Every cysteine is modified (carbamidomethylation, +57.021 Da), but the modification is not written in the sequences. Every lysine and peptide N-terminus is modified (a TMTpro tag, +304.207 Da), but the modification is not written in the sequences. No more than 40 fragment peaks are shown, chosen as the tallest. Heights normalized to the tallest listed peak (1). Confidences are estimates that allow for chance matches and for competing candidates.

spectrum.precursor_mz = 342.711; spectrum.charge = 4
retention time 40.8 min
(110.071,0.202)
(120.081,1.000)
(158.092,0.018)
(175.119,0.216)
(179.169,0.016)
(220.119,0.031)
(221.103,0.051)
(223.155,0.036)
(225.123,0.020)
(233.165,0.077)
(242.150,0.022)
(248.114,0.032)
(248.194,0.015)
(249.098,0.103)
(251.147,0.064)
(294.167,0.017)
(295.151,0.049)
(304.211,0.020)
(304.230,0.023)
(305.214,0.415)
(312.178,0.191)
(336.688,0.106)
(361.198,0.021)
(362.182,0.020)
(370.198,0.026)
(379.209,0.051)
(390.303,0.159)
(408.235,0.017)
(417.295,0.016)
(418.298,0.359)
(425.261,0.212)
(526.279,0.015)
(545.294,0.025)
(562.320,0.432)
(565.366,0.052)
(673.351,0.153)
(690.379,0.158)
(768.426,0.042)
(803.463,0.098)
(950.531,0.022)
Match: LFLQHIHR, probability 99%
Mods: only the fixed ones | Calculated mass: 1366.8158 Da | Matched intensity: 84% | Bond coverage: 7 of 7
Annotation:
- immonium H, 110.07
- immonium F, 120.08
- y1-NH3, 158.09
- y1, 175.12
- internal LQ, 242.15
- y2-H2O, 294.17
- y2-NH3, 295.15
- cleaved tag, 305.21
- y2, 312.18
- internal LQH, 379.21
- a1, 390.30
- y3-NH3, 408.24
- b1, 418.30
- y3, 425.26
- internal FLQH, 526.28
- y4-NH3, 545.29
- y4, 562.32
- b2, 565.37
- y5-NH3, 673.35
- y5, 690.38
- y6, 803.46
- y7, 950.53

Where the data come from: The sample was sourced from Rattus norvegicus. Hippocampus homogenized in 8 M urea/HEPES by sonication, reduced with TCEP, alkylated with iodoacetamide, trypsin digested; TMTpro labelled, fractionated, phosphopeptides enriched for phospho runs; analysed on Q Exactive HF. Experimental condition: material: hippocampus; time: aged (70 weeks old at start); tmt mix: ethanol gavage and water gavage rats; fraction: 23. Proteins were subjected to digestion with trypsin. Instrument of acquisition: Q Exactive HF.